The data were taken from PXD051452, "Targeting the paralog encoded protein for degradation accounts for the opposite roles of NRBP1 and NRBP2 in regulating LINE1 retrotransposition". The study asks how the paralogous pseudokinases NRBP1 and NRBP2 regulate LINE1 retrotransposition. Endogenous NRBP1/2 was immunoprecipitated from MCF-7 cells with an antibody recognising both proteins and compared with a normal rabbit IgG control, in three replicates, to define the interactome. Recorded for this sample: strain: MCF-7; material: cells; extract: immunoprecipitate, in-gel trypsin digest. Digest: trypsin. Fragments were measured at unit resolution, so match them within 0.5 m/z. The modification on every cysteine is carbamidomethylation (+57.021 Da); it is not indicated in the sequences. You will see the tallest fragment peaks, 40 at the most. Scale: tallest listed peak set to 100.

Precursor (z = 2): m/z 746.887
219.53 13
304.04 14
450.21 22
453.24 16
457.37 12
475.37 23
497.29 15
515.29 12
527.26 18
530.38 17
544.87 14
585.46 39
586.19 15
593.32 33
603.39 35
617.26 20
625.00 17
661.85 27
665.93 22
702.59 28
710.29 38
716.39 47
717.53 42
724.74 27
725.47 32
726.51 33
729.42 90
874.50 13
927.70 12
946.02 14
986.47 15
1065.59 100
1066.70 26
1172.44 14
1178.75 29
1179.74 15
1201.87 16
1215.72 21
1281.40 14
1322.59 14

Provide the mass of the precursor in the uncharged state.
(m/z − 1.00728) × 2 = 1491.759 Da.

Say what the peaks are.
475.37 (y4+), 603.39 (y5+ +Q), 716.39 (y6+ +L), 1065.59 (y9+ +SM(+15.99)D), 1178.75 (y10+ +I), 1322.59 (y12+ +GS), 661.85 (y12++), 515.29 (b6+), 457.37 (y4-H2O+), 585.46 (y5-H2O+), 702.59 (y13-H2O++), 497.29 (b6-H2O+), 1215.72 (b12-NH3+), 1066.70 (y9+ 13C), 1179.74 (y10+ 13C)

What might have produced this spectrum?
  AVGSISM(+15.99)DLQLTNK	99%